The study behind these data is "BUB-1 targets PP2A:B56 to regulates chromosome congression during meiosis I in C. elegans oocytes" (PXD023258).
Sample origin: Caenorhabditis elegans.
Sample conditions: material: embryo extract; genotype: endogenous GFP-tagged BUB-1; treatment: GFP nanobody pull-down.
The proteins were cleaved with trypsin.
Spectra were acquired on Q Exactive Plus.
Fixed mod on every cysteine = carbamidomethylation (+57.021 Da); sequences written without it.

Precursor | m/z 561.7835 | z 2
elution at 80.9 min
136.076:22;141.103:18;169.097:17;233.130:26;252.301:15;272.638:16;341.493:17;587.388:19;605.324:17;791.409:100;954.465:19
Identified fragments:
605.324  y5
791.409  y6 +W
954.465  y7 +Y
169.097  b2 +AP
141.103  a2
136.076  imm Y
Proposed peptide: APYWTDLTR (90%)
PTMs: none | Molecular formula: C52H75N13O15 | Precursor error: +1.7 ppm | Matched intensity: 68% | Observed mass: 1121.552 Da